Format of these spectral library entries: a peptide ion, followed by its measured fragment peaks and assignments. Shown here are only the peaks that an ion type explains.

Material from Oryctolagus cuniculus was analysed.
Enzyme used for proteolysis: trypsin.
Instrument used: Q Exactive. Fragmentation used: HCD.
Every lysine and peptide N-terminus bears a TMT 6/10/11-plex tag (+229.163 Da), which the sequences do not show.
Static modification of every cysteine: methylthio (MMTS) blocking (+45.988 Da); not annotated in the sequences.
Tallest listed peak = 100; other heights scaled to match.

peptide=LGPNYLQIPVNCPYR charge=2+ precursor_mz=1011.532
136.075 9 imm Y
158.092 5 y1-NH3
175.119 14 y1
230.170 100 tag ion
311.171 9 int(PVN)
315.259 33 a1
343.253 30 b1
400.275 15 b2
418.208 17 y3-NH3
435.234 10 y3
583.375 5 a4
611.370 12 b4
681.243 5 y5-NH3
746.434 13 a5
774.435 14 b5
877.366 7 y7-NH3
887.518 14 b6
894.395 34 y7
1007.475 8 y8
1015.579 21 b7
1128.657 12 b8
1135.531 7 y9
1248.617 5 y10
1622.760 7 y13
1679.803 13 y14
ID confidence: near certain, 99%

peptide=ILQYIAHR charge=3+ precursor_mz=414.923
101.071 28 imm Q
110.072 36 imm H
136.076 100 imm Y
175.119 59 y1
209.103 25 int(AH)
230.170 46 tag ion
315.259 47 a1
343.254 87 b1
366.191 13 y3-NH3
383.215 71 y3
456.337 58 b2
496.298 33 y4
584.396 49 b3
659.360 25 y5
ID confidence: near certain, 99%

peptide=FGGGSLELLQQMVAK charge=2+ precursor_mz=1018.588
101.071 6 imm Q
230.170 100 tag ion
257.124 6 int(QQ)
349.243 10 a1
376.275 41 y1
377.240 24 b1
434.258 7 b2
447.312 41 y2
491.281 6 b3
546.380 20 y3
548.302 7 b4
607.340 12 a5
635.333 17 b5
677.423 13 y4
720.426 5 a6
748.417 15 b6
805.475 11 y5
849.464 10 a7
877.461 58 b7
933.536 13 y6
990.547 27 b8
1010.075 6 p-NH3^2
1046.619 8 y7
1047.621 9 y7 13C
1103.629 21 b9
1231.682 14 b10
1288.747 5 y9
1359.738 14 b11
1589.837 6 b13
ID confidence: near certain, 99%

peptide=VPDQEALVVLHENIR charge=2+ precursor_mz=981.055
110.071 10 imm H
175.119 9 y1
213.087 4 int(PD)
230.170 100 tag ion
244.092 3 int(DQ)
251.150 3 int(LH)
301.243 58 a1
329.238 56 b1
341.145 6 int(PDQ)
402.246 9 y3
470.188 4 int(PDQE)
531.287 3 y4
541.225 4 int(PDQEA)
541.318 13 b3
651.318 4 y5-NH3
654.308 4 int(PDQEAL)
668.345 5 y5
781.429 5 y6
880.500 6 y7
1081.604 3 b8
1092.647 5 y9
1163.693 8 y10
1292.732 3 y11
1293.737 4 y11 13C
1420.789 11 y12
1518.788 3 y13-NH3
1632.870 36 y14
ID confidence: near certain, 99%

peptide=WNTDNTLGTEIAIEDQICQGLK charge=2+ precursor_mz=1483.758
230.170 100 tag ion
376.276 32 y1
388.253 15 a1
416.249 14 b1
489.360 12 y2
530.291 9 b2
546.382 18 y3
674.439 18 y4
746.368 36 b4
823.434 26 y5
860.410 14 b5
936.512 7 y6
961.455 17 b6
1064.577 8 y7
1074.543 8 b7
1361.642 11 b10
ID confidence: near certain, 99%

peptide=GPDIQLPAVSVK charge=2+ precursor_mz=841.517
169.097 8 int(PA)
213.087 8 int(PD)
230.170 77 tag ion
242.150 6 int(IQ)
259.197 6 a1
268.165 6 int(PAV)
287.191 24 b1
326.171 4 int(PDI)
355.198 4 int(PAVS)
376.275 51 y1
454.230 7 int(PDIQ)
475.344 14 y2
499.271 100 b3
562.375 36 y3
584.361 5 a4
612.355 29 b4
661.444 14 y4
712.417 14 a5
732.482 5 y5
740.414 68 b5
825.502 14 a6
829.534 74 y6
833.006 5 p-NH3^2
853.498 42 b6
942.618 13 y7
993.592 4 a8
1021.586 11 b8
1070.675 5 y8
1092.659 4 a9
1120.651 8 b9
1183.762 8 y9
ID confidence: near certain, 99%